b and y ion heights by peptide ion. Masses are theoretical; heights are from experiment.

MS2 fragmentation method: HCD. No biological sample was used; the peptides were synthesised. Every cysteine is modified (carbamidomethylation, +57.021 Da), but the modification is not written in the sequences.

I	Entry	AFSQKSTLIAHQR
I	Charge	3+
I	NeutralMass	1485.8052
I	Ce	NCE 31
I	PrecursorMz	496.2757
m/z  Intensität  Zuordnung
175.119  110  y1
219.113  220  b2
220.622  150  y3^2
256.140  140  y4^2
303.178  160  y2
312.682  130  y5^2
369.224  40  y6^2
419.748  40  y7^2
434.203  30  b4
440.236  430  y3
463.264  70  y8^2
511.274  999  y4
527.312  310  y9^2
562.298  20  b5
591.341  70  y10^2
624.358  519  y5
634.857  639  y11^2
708.391  100  y12^2
737.442  120  y6
750.378  110  b7
838.489  150  y7
863.462  200  b8
925.521  280  y8
976.546  40  b9
1053.616  90  y9

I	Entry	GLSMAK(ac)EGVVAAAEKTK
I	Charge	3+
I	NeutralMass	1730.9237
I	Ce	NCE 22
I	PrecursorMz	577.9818
m/z  Intensität  Zuordnung
171.113  120  b2
258.145  70  b3
460.222  10  b5
551.809  30  y11^2
576.335  20  y5
636.862  120  y12^2
647.372  20  y6
672.380  340  y13^2
718.409  30  y7
737.900  250  y14^2
781.416  999  y15^2
817.478  20  y8

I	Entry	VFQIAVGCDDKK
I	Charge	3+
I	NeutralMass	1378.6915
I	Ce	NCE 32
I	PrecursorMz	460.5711
m/z  Intensität  Zuordnung
138.108  20  y2^2
147.113  100  y1
195.621  10  y3^2
247.144  190  b2
275.208  320  y2
333.150  30  y5^2
361.661  100  y6^2
375.203  170  b3
390.235  130  y3
411.195  160  y7^2
446.713  130  y8^2
488.287  40  b4
503.255  110  y9^2
505.262  100  y4
567.285  50  y10^2
640.819  80  y11^2
665.292  110  y5
722.314  999  y6
821.382  440  y7
892.419  679  y8
1005.503  260  y9

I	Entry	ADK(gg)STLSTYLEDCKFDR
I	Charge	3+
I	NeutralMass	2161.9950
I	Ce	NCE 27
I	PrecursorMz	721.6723
m/z  Intensität  Zuordnung
175.119  150  y1
187.071  30  b2
290.146  20  y2
363.174  130  y5^2
420.687  50  y6^2
429.209  290  b3
437.214  70  y3
485.208  50  y7^2
516.241  60  b4
541.750  100  y8^2
565.309  60  y4
617.289  50  b5
623.282  100  y9^2
673.806  110  y10^2
717.322  430  y11^2
725.340  100  y5
730.373  40  b6
773.864  230  y12^2
817.405  30  b7
824.388  480  y13^2
840.367  190  y6
867.904  999  y14^2
918.453  60  b8
969.409  350  y7
988.973  120  y15^2
994.949  30  b16^2
1081.516  50  b9
1082.494  230  y8
1245.557  110  y9
1346.604  50  y10
1433.637  80  y11

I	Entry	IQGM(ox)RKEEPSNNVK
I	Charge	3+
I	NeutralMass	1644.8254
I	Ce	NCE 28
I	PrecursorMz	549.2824
m/z  Intensität  Zuordnung
147.113  154  y1
242.150  230  b2
494.748  230  b8^2
543.274  154  b9^2
658.352  230  y6
700.833  307  b12^2
702.849  999  y12^2
750.367  230  b13^2
766.878  307  y13^2

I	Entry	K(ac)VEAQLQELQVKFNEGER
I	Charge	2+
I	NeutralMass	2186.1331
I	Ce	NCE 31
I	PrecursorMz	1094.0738
m/z  Intensität  Zuordnung
175.119  250  y1
270.181  290  b2
361.183  220  y3
399.224  549  b3
470.261  250  b4
598.320  260  b5
604.269  230  y5
751.337  539  y6
879.432  999  y7
894.966  230  y15^2
959.487  569  y16^2
978.500  609  y8
1106.559  470  y9
1219.643  629  y10
1348.686  420  y11
1476.744  899  y12
1589.828  649  y13

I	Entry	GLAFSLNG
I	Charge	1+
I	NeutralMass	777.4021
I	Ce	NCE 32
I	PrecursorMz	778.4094
m/z  Intensität  Zuordnung
171.113  340  b2
190.082  390  y2
242.150  999  b3
303.166  220  y3
389.218  120  b4
390.198  100  y4
476.250  270  b5
537.267  70  y5
589.334  60  b6

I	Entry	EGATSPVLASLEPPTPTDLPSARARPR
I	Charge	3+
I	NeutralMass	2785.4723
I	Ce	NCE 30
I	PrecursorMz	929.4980
m/z  Intensität  Zuordnung
187.071  42  b2
258.108  42  b3
272.172  42  y2
359.156  14  b4
446.188  56  b5
455.770  28  y8^2
512.312  295  y9^2
642.309  28  b7
668.876  56  y12^2
755.393  42  b8
767.926  42  y14^2
816.452  999  y15^2
826.430  42  b9
880.974  169  y16^2
913.463  28  b10
937.516  113  y17^2
981.032  366  y18^2
1016.550  310  y19^2
1023.617  84  y9
1073.092  197  y20^2
1122.627  42  y21^2
1155.589  28  b12
1171.153  366  y22^2
1214.669  98  y23^2